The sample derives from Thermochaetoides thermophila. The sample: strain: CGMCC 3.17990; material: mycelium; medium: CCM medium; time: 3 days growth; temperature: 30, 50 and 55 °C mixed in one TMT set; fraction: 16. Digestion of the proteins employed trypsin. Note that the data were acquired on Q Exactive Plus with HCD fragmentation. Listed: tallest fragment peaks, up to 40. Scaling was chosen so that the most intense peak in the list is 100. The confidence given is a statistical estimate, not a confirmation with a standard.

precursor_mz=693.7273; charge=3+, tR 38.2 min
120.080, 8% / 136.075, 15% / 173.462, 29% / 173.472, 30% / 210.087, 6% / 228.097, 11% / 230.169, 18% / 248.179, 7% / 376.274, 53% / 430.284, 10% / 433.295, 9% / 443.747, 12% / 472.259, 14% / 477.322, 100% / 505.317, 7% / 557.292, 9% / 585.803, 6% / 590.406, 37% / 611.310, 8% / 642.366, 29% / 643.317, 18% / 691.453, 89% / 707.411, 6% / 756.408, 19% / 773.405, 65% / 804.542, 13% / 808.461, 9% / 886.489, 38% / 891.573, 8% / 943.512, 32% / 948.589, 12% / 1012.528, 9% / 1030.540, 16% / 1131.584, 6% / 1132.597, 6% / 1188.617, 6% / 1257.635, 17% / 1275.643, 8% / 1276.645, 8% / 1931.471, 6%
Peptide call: (+229.16)-VTPDMLGSTGSITITK(+229.16)
Estimated confidence: almost certain
Also possible: none close
PTMs: a TMT 6/10/11-plex tag on the N-terminus and a TMT 6/10/11-plex tag on K16
Chemical formula: C85[13C]8H161N19[15N]2O29S
Theoretical neutral mass: 2078.1699 Da
Explained intensity: 71%
Species: Chaetomium thermophilum
Measured neutral mass: 2078.160 Da
Identified fragments:
ion	m/z
whole tag	230.169
y1	376.274
b2	430.284
y2	477.322
y3	590.406
b4	642.366
y4	691.453
b5	773.405
y5	804.542
b6	886.489
y6	891.573
b7	943.512
y7	948.589
b8-H2O	1012.528
b8	1030.540
b9	1131.584
b10	1188.617
b11-H2O	1257.635
b11	1275.643
b11 M+1	1276.645